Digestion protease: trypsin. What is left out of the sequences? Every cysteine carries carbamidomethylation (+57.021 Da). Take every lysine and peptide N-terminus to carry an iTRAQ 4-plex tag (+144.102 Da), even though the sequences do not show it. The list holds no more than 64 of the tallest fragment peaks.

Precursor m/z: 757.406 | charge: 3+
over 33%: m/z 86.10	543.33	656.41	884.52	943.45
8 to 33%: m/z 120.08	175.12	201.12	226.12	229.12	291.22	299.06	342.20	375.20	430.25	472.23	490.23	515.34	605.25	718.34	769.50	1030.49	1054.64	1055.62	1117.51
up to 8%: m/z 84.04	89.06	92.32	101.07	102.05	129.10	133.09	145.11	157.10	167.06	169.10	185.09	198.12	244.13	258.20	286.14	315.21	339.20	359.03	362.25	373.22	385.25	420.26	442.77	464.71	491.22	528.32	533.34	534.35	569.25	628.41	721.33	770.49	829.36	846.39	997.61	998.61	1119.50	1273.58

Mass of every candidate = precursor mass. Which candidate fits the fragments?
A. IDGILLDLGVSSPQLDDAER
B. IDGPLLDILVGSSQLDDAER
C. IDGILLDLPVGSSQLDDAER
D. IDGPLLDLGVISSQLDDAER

A. In terms of matched b and y ions, the counts are 20 for A, 9 for B, 15 for C and 9 for D.

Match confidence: 0.99
Fragment assignments: 84.04 = Imm-E-18 | 86.10 = Imm-L/I | 101.07 = Imm-Q | 102.05 = Imm-E | 129.10 = GV-28 internal | 157.10 = GV internal | 175.12 = y1 | 185.09 = SP internal | 198.12 = PQ-28 internal | 201.12 = LD-28 internal | 226.12 = PQ internal | 229.12 = LD internal | 244.13 = GVS internal | 258.20 = b1 | 286.14 = DGI internal | 339.20 = PQL internal | 342.20 = LLD internal | 373.22 = b2 | 375.20 = y3 | 430.25 = b3 | 472.23 = y8(2+) | 490.23 = y4 | 515.34 = a4 | 543.33 = b4 | 605.25 = y5 | 656.41 = b5 | 718.34 = y6 | 769.50 = b6 | 829.36 = y7-17 | 846.39 = y7 | 884.52 = b7 | 943.45 = y8 | 997.61 = b8 | 1030.49 = y9 | 1054.64 = b9 | 1117.51 = y10 | 1273.58 = y12